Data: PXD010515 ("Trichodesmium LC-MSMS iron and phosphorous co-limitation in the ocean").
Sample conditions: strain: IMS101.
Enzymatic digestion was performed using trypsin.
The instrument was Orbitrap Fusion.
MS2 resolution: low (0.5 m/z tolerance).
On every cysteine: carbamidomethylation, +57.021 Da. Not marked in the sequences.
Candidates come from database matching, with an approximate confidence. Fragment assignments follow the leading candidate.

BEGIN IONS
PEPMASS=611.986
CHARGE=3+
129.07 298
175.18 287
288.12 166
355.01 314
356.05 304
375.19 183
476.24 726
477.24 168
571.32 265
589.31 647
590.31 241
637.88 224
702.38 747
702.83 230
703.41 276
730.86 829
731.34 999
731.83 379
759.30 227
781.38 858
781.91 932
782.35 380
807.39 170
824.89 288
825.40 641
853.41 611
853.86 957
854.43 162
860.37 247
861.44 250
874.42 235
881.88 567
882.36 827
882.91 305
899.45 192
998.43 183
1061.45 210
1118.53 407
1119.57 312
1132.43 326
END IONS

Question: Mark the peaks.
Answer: b2 at 129.07, y1 at 175.18, y2 at 288.12, y3 at 375.19, y4 at 476.24, y4 13C at 477.24, y5-18 at 571.32, y5 at 589.31, y5 13C at 590.31, y11(2+) at 637.88, y6 at 702.38, y12(2+) at 702.83, y13(2+) at 731.34, y14(2+) at 781.91, y15(2+) at 825.40, y16(2+) at 853.86, y8 at 874.42, y17(2+) at 882.36, y10 at 1118.53, y10 13C at 1119.57, b12 at 1132.43

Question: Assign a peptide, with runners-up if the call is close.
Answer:
* AGGSTGERPFGDIITSIR	high, 99%

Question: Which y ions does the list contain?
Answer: y1, y2, y3, y4, y5, y6, y8, y10, y11, y12, y13, y14, y15, y16 and y17.

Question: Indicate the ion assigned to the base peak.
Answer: Assignment for m/z 731.34: y13(2+), i.e. the last 13 residues (GERPFGDIITSIR), charge 2+.